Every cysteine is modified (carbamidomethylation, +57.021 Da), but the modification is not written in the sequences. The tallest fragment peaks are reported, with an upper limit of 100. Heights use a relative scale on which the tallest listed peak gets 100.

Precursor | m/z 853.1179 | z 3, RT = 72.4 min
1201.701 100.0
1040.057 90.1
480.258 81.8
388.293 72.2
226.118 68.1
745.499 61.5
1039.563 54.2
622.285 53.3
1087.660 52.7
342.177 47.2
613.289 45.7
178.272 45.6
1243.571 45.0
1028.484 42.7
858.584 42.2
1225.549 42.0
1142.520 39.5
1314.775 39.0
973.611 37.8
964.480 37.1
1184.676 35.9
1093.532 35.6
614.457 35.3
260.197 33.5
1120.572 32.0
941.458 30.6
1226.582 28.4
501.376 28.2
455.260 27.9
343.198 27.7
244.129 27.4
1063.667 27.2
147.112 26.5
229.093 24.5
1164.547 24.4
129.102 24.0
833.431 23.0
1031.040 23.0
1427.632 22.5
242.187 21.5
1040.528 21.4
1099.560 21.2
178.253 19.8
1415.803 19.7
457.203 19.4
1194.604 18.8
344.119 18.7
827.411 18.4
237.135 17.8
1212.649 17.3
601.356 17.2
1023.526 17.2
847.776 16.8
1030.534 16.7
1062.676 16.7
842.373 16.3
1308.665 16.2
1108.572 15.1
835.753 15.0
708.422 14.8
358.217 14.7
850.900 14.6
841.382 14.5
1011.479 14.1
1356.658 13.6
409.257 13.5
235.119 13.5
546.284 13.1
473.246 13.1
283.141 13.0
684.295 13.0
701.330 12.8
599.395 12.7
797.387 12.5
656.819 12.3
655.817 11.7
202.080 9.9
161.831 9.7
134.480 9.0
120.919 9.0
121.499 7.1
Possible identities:
1. (carb)-SIVHPSYNSNTLNNDIMLIKLK - 80%
Observed mass: 2556.332 Da
Peak annotations: 129.102 y1-H2O, 147.112 y1, 226.118 b2-H2O, 229.093 int(NN), 235.119 int(HP), 237.135 int(VH), 242.187 y2-H2O, 244.129 b2, 260.197 y2, 342.177 int(LNN), 343.198 b3, 344.119 int(NND), 358.217 int(IML), 388.293 y3, 457.203 int(LNND), 473.246 int(DIML), 480.258 b4, 501.376 y4, 601.356 y10^2, 613.289 b11-H2O^2, 614.457 y5, 622.285 b11^2, 708.422 y12^2, 745.499 y6, 827.411 b7, 841.382 b15-H2O^2, 858.584 y7, 941.458 b8, 973.611 y8, 1028.484 b9, 1030.534 y18-H2O^2, 1031.040 y18-NH3^2, 1039.563 y18^2, 1040.057 y18^2+i, 1087.660 y9, 1099.560 y19-NH3^2, 1142.520 b10, 1184.676 y10-NH3, 1201.701 y10, 1225.549 b11-H2O, 1243.571 b11, 1314.775 y11, 1356.658 b12

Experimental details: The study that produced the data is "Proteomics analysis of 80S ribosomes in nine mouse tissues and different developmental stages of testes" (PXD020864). Taxonomy: Mus musculus. Experimental condition: material: kidney; time: adult; extract: 80S ribosome (monosome) proteins. The digestion used trypsin. The peptide ions were fragmented by HCD; the mass spectrometer was Orbitrap Fusion Lumos.